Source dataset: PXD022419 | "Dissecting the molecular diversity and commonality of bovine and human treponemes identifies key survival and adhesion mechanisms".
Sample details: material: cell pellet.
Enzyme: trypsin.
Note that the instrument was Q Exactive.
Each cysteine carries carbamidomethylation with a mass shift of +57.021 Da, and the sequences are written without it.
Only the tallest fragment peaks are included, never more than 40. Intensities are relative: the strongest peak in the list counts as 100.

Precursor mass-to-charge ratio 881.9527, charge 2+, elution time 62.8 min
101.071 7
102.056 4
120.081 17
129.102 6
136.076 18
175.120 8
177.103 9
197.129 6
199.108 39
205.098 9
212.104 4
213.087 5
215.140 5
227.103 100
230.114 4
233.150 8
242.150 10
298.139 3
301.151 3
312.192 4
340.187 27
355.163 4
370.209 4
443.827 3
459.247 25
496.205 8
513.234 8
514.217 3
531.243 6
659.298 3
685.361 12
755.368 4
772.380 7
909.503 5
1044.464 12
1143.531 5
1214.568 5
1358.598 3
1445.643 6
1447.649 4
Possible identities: {"QTETAQLQLYGAPEIT": "90%"}
Mods: none
Chemical formula: C77H123N19O28
Calculated mass: 1761.8785 Da
Explained intensity: 35%
Bonds covered: 6 of 15
Precursor neutral mass: 1761.891 Da
Specificity: one end was not made by the enzyme
Residues whose order the peaks leave open: Q1-T2, E3-A5, Q8-A12, P13-E14, I15-T16
Ion assignments: a1 = 101.071; y1-H2O = 102.056; imm(Y) = 136.076; b2-H2O = 212.104; b2-NH3 = 213.087; y2-H2O = 215.140; b2 = 230.114; y2 = 233.150; int(APE) = 298.139; int(TAQ) = 301.151; int(PEI) = 340.187; int(GAPE) = 355.163; int(QLQ) = 370.209; y4 = 459.247; b5-H2O = 513.234; b5-NH3 = 514.217; b5 = 531.243; b6 = 659.298; b7 = 772.380